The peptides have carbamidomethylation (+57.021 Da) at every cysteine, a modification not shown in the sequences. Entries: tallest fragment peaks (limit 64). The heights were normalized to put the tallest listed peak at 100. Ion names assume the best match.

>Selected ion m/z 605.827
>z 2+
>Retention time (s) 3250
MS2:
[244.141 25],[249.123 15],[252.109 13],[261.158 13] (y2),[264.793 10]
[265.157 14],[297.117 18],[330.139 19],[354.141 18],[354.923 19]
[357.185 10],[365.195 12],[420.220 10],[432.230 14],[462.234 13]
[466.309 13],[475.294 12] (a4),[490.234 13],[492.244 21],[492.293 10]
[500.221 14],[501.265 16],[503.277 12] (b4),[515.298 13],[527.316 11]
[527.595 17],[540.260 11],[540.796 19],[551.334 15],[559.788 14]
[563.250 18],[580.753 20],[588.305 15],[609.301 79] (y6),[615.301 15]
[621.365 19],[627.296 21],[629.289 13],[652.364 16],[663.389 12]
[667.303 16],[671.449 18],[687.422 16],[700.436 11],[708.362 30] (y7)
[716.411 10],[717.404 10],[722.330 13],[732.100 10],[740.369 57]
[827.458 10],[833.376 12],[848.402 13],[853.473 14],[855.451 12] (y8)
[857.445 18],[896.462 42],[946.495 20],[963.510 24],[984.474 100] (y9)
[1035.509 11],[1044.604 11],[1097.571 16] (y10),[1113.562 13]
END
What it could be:
- LLEFVGFSGNK (confidence 0.99)
Modifications: none; Intensity explained: 23%; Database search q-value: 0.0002; Taxon: Homo sapiens; Observed mass: 1209.639 Da; Stretches of unproven order: G6-G9, N10-K11

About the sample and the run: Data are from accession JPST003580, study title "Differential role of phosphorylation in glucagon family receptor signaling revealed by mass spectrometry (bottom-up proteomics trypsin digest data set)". The specimen is from Homo sapiens. The sample: strain: FreeStyle 293-F; material: cells; treatment: glucagon (1-29); dose: 1 µM; time: 10 min. The digest was prepared with trypsin.